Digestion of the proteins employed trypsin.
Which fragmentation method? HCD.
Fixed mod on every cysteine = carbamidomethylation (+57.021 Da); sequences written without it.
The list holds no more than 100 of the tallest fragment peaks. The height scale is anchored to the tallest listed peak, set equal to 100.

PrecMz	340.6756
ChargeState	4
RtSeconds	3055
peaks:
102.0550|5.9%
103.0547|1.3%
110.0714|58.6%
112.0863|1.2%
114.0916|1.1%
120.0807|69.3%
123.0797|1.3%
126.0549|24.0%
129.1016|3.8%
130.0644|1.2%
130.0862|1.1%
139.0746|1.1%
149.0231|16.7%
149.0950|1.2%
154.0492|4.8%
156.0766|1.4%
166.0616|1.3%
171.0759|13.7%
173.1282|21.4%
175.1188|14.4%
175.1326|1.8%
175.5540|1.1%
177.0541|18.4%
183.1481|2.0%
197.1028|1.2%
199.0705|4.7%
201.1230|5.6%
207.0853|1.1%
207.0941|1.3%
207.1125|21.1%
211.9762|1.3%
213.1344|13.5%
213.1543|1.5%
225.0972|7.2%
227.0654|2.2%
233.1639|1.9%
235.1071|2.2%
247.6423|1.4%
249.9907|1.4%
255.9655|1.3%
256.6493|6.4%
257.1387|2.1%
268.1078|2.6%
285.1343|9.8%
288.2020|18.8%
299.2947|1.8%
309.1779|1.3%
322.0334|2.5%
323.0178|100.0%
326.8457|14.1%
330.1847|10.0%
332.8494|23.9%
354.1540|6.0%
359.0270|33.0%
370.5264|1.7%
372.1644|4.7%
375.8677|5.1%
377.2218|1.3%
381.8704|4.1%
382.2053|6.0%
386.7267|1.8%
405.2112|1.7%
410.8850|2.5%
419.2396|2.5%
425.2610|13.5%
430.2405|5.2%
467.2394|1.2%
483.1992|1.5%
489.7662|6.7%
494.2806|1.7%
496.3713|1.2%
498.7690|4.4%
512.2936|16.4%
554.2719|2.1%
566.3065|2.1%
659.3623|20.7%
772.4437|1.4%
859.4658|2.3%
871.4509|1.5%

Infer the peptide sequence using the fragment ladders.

From precursor m/z 340.6756 and charge 4+, the neutral mass comes to 1358.673 Da.

We read the y series from the C-terminus, starting from water plus a proton (19.018):
y1 175.1188: +156.1010 = R
y2 288.2020: +113.0832 = L/I
y3 425.2610: +137.0590 = H
y4 512.2936: +87.0326 = S
y5 659.3623: +147.0687 = F
y6 772.4437: +113.0814 = L/I
y7 859.4658: +87.0221 = S
What remains between the final y ion and the whole peptide (MH+)? 500.21 = a gap (residues unknown)

Combined: {500.21}SLFSHLR. These steps give only the mass of each gap. L is written for L/I.

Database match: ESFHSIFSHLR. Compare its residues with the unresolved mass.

500.21: ESFH, 500.202 by calculation
Peptide mass: 1358.673 Da (calculated).

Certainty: 99%
Marked peaks:
120.08 → Imm-F
110.07 → Imm-H
332.85 → y_8+++
173.13 → int SI-CO
207.11 → int SF-CO
659.36 → y_5
288.20 → y_2
512.29 → y_4
175.12 → y_1
425.26 → y_3
213.13 → y_3++
330.18 → y_5++
285.13 → int FH
225.10 → int HS
489.77 → y_8-H2O++
256.65 → y_4++
354.15 → int SFH-H2O
102.06 → a_1
201.12 → int SI
430.24 → y_7++
199.07 → b_2-H2O
372.16 → int SFH
498.77 → y_8++
381.87 → y_9+++
410.89 → y_10+++
859.47 → y_7
235.11 → int SF
257.14 → int FH-CO
386.73 → y_6++
494.28 → y_4-H2O
483.20 → b_4-H2O
772.44 → y_6
247.64 → y_4-H2O++
112.09 → Imm-R-NH3
197.10 → int HS-CO
207.09 → int HS-H2O